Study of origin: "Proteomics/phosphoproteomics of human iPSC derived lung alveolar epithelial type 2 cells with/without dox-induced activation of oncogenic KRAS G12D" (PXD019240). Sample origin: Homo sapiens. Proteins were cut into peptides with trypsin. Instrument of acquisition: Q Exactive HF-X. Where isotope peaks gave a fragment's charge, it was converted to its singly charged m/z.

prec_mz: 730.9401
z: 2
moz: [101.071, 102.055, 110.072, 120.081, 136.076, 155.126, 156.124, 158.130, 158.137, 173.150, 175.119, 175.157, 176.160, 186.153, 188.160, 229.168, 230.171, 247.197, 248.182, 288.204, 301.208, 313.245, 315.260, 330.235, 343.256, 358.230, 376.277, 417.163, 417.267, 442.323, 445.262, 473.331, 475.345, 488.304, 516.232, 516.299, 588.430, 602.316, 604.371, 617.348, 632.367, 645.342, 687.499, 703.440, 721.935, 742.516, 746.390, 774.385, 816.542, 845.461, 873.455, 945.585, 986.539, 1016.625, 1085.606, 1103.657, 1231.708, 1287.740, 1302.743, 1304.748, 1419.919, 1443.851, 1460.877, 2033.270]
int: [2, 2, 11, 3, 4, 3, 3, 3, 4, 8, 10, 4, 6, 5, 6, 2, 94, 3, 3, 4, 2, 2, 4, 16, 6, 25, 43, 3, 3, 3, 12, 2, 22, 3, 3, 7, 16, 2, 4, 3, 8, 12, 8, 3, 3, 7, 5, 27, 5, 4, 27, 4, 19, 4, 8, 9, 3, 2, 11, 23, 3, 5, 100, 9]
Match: [TMT6plex]-QSAEEVIVK[TMT6plex] (prob. 0.99)
Calculated monoisotopic mass: 1459.8652 Da | Cleavages seen: 8 of 8 | Protein: Ubiquitin carboxyl-terminal hydrolase 19 (USP19, O94966) | Protein's organism: Homo sapiens | Precursor neutral mass: 1459.866 Da | Residues the ladder does not order: none
Fragment annotation:
101.071: immonium Q
102.055: immonium E
230.171: cleaved tag
330.235: a1
358.230: b1
376.277: y1
417.163: SAEE internal
417.267: a2
445.262: b2
475.345: y2
488.304: a3
516.299: b3
588.430: y3
617.348: a4
645.342: b4
687.499: y4
721.935: precursor-H2O++
746.390: a5
774.385: b5
816.542: y5
845.461: a6
873.455: b6
945.585: y6
986.539: b7
1016.625: y7
1085.606: b8
1103.657: y8
1460.877: precursor